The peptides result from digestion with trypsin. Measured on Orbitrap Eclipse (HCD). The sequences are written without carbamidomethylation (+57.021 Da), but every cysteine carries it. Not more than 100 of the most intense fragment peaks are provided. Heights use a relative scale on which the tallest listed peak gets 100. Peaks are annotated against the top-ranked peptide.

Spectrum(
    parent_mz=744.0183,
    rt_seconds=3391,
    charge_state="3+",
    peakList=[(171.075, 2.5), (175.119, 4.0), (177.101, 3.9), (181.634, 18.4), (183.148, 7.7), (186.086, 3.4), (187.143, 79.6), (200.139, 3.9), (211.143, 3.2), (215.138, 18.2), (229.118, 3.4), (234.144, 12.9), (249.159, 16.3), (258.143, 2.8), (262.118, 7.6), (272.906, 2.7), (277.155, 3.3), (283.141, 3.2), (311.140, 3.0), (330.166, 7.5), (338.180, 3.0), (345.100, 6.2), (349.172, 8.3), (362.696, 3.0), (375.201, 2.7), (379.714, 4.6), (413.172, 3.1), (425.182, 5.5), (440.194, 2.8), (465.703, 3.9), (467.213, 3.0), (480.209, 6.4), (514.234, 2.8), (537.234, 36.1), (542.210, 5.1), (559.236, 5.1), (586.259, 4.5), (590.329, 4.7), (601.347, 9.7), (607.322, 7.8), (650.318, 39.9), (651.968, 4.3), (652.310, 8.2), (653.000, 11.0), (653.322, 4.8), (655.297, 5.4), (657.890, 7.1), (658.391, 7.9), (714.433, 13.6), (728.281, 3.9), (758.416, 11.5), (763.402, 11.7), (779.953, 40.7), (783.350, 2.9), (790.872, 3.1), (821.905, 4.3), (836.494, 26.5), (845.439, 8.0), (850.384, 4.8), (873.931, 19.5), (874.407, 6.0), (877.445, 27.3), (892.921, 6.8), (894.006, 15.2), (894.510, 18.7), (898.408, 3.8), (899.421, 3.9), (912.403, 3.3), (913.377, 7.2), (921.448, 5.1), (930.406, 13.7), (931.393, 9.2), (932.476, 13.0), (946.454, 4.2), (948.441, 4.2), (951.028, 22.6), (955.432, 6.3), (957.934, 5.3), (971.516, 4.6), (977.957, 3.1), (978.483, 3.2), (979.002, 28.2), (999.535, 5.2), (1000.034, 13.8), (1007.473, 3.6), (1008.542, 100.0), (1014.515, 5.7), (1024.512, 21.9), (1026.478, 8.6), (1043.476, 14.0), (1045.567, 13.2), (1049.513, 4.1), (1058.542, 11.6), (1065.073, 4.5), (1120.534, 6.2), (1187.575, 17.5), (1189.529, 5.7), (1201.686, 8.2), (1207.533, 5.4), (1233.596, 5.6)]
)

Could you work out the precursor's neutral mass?
Evaluating 3 × (m/z − 1.00728) gives 2229.033 Da.

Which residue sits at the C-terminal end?
K, that is, lysine.

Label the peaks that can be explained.
186.086: b2
234.144: y2
349.172: y3
375.201: internal FNI
425.182: internal YFN
440.194: b5-H2O
480.209: y4
537.234: y5
586.259: b6
650.318: y6
763.402: y7
877.445: y8
921.448: y16-H2O^2
1024.512: y9
1043.476: b10
1187.575: y10

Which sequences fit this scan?
ANQGSQSQELYFNIIGMDSK - confident, 99%

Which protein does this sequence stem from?
Axial budding pattern protein 2 (AXL2, P38928), residues 423 to 442.

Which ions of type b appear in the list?
b2, b6 and b10.

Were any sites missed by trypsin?
There are none.